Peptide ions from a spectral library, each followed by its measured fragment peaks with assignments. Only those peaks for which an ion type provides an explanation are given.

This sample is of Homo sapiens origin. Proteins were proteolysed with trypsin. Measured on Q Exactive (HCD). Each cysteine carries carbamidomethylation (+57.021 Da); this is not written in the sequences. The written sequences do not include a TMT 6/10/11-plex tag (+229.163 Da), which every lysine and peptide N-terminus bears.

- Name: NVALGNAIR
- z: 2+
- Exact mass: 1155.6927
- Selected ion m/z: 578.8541
ProductMz,I,assignment
158.092,13,y1-NH3
175.119,42,y1
230.170,100,cleaved tag
271.176,3,y2-NH3
285.156,2,internal LGN
316.220,3,a1
344.214,21,b1
356.193,3,internal ALGN
415.287,12,a2
443.282,16,b2
514.321,20,b3
570.340,9,precursor-NH3++
627.403,13,b4
643.389,5,y6
684.426,10,b5
714.429,4,y7
770.472,4,a6
798.468,22,b6
813.494,5,y8
869.503,19,b7
END
Estimated probability: 99%

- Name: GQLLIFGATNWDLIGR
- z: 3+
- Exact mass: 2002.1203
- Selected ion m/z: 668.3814
ProductMz,I,assignment
120.081,47,immonium F
159.092,7,immonium W
173.092,2,internal AT
175.119,13,y1
177.102,2,internal FG-CO
198.087,2,internal TN-H2O
199.181,2,internal LL-CO
205.098,9,internal FG
215.114,3,y2-NH3
216.098,3,internal TN
227.175,2,internal LL
230.170,14,cleaved tag
232.141,17,y2
259.197,1,a1
287.192,4,b1
301.131,5,internal NW
302.115,2,internal WD
328.199,2,y3-NH3
345.225,6,y3
387.255,9,a2
415.200,3,internal WDL
415.250,45,b2
416.157,2,internal NWD
458.309,37,y4
500.339,20,a3
528.335,87,b3
573.337,20,y5
613.424,16,a4
641.419,100,b4
726.510,3,a5
754.503,35,b5
759.414,18,y6
856.439,3,y7-NH3
873.458,16,y7
901.576,4,b6
958.593,3,b7
974.505,13,y8
1045.547,3,y9
1102.558,12,y10
1231.624,5,y11-H2O
1249.636,10,y11
END
Estimated probability: 99%

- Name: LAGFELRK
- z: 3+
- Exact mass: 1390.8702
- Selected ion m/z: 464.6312
ProductMz,I,assignment
120.081,27,immonium F
230.170,100,cleaved tag
258.178,3,y2-NH3++
266.692,2,y2++
276.134,1,internal AGF
314.720,1,y3-NH3++
315.260,10,a1
323.234,42,y3++
334.138,1,internal GFE
343.254,14,b1
376.275,42,y1
405.177,1,internal AGFE
414.291,9,b2
471.312,36,b3
515.349,13,y2-NH3
525.319,8,y7++
590.387,14,a4
618.380,51,b4
628.435,9,y3-NH3
719.427,8,a5
747.424,26,b5
757.478,4,y4-NH3
860.505,1,b6
978.592,1,y6
1032.602,1,y7-NH3
1049.628,4,y7
END
Estimated probability: 99%

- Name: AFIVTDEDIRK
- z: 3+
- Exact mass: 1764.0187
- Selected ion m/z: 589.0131
ProductMz,I,assignment
120.081,17,immonium F
201.123,5,internal VT
217.082,3,internal TD
230.170,81,cleaved tag
233.164,4,internal FI-CO
261.159,2,internal FI
266.692,2,y2++
270.192,4,internal IR
273.212,9,a1
301.207,23,b1
314.720,4,y3-NH3++
323.234,100,y3++
376.275,41,y1
380.747,5,y4++
420.280,6,a2
445.268,19,y5++
448.275,36,b2
515.350,11,y2-NH3
533.364,7,a3
553.308,2,y7++
561.360,34,b3
628.435,3,y3-NH3
645.463,8,y3
659.382,4,y9++
660.427,16,b4
695.383,1,b10++
732.915,5,y10++
743.462,4,b5-H2O
761.475,4,b5
876.504,16,b6
1004.558,2,y6
1005.545,2,b7
1088.577,4,y7-NH3
1105.601,3,y7
1120.573,16,b8
1204.675,5,y8
END
Estimated probability: 99%

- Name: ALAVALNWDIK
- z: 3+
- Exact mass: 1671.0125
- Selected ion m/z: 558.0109
ProductMz,I,assignment
157.134,8,internal LA-CO
159.092,47,immonium W
185.128,7,internal LA
228.134,4,internal LN
230.170,59,cleaved tag
273.134,5,internal NW-CO
273.212,6,a1
301.129,2,internal NW
301.207,18,b1
359.249,2,y1-NH3
376.275,100,y1
386.296,5,a2
414.291,28,b2
416.158,2,internal NWD
457.333,8,a3
485.328,71,b3
489.360,64,y2
552.335,3,precursor-NH3+++
556.402,9,a4
584.397,82,b4
586.375,3,y3-H2O
604.387,72,y3
627.439,3,a5
655.434,81,b5
768.519,17,b6
790.464,11,y4
882.564,8,b7
887.485,4,y5-NH3
904.511,4,y5
END
Estimated probability: 99%